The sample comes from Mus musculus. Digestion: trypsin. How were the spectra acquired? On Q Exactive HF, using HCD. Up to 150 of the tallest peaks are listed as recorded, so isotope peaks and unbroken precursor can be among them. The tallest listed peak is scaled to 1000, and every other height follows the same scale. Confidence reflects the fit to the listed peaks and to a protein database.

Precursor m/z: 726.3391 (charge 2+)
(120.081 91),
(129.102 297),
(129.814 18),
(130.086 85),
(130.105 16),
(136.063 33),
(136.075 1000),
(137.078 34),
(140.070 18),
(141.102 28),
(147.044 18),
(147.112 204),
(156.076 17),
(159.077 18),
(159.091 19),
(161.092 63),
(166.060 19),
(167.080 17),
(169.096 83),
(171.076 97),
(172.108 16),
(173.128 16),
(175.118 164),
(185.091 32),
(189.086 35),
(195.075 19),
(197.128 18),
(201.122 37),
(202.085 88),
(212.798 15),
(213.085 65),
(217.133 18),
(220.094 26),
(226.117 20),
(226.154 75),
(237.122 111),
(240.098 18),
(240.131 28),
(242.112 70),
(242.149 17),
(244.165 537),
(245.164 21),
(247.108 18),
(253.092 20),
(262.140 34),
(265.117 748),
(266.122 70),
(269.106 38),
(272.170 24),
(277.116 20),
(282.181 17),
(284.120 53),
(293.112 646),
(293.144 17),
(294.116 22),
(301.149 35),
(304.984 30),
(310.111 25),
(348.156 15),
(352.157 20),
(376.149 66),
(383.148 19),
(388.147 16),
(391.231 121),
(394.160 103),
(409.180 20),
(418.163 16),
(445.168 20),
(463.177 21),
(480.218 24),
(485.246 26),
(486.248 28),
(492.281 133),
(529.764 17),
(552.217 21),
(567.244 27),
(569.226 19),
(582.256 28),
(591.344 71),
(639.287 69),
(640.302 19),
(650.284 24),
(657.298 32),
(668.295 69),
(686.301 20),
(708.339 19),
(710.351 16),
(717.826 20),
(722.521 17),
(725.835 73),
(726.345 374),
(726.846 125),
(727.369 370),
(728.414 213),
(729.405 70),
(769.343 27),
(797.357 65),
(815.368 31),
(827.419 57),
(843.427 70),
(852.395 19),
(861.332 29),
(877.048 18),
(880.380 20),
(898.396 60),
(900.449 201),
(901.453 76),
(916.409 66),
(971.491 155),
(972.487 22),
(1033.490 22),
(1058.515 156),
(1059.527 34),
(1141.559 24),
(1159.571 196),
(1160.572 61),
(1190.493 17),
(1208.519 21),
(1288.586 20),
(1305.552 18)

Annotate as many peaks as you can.
147.11 y1; 244.17 y2; 391.23 y3; 492.28 y4; 591.34 y5; 728.41 y6; 843.43 y7; 900.45 y8; 971.49 y9; 486.25 y9(2+); 1058.52 y10; 529.76 y10(2+); 1159.57 y11; 293.11 b2; 394.16 b3; 552.22 b5; 861.33 b8; 1208.52 b11; 1305.55 b12; 129.10 y1-18; 130.09 y1-17; 226.15 y2-18; 1141.56 y11-18; 376.15 b3-18; 463.18 b4-18; 1190.49 b11-18; 265.12 a2; 717.83 parent-17(2+); 726.35 parent(2+); 159.08 SA internal; 161.09 TS-28 internal; 171.08 TS-18 internal; 173.13 VT-28 internal; 189.09 TS internal; 201.12 VT internal; 253.09 N[Deamidated]H internal; 310.11 GN[Deamidated]H internal; 352.16 N[Deamidated]HV internal; 409.18 GN[Deamidated]HV internal; 485.25 HVTF internal; 120.08 imm(F); 136.08 imm(Y); 130.11 y1-18 iso1; 137.08 imm(Y) iso1; 266.12 a2 iso1; 294.12 b2 iso1; 726.85 parent(2+) iso1; 901.45 y8 iso1; 972.49 y9 iso1; 1059.53 y10 iso1; 1160.57 y11 iso1

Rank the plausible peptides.
YETSAGN[Deamidated]HVTFPK 99%